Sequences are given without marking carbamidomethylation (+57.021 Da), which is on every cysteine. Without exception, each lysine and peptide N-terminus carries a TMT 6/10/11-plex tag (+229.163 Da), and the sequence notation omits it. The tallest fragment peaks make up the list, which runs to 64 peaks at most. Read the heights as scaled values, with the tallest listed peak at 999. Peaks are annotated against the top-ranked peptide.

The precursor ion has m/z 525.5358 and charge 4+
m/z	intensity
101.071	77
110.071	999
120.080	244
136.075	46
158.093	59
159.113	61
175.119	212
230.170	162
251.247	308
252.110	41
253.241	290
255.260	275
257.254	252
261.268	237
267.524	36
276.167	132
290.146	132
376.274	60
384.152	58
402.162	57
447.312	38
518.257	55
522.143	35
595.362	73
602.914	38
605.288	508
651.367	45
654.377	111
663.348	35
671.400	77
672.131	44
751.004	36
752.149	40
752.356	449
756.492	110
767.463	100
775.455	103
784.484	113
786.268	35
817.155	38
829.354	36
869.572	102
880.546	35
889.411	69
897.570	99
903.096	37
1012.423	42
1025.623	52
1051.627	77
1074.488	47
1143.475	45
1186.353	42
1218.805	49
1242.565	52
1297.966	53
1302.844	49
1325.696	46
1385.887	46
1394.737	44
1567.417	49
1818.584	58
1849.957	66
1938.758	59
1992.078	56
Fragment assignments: 175.119 y1 | 290.146 y2 | 518.257 y4 | 605.288 y5 | 752.356 y6 | 889.411 y7 | 1074.488 y9 | 671.400 b4 | 784.484 b5 | 897.570 b6 | 1025.623 b7 | 158.093 y1-NH3 | 402.162 y3-NH3 | 654.377 b4-NH3 | 767.463 b5-NH3 | 880.546 b6-NH3 | 756.492 a5 | 869.572 a6 | 252.110 internal NH | 101.071 Imm-Q | 110.071 Imm-H | 120.080 Imm-F | 230.170 tag ion
Best candidate: RVEGLIQANHFSVEDR (prob. 99%)
Molecular formula: C88[13C]4H148N27[15N]O28
Explained intensity: 55%
Observed mass: 2098.114 Da
Residues the ladder does not order: R1-G4, A8-N9, V13-E14

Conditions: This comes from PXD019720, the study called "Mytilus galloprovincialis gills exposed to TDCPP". This one is from Mytilus galloprovincialis. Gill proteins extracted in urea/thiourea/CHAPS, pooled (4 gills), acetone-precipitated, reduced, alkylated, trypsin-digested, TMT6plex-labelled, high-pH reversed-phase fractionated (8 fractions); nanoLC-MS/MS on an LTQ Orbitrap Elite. Proteins were cut into peptides with trypsin. Note that the instrument was LTQ Orbitrap Elite.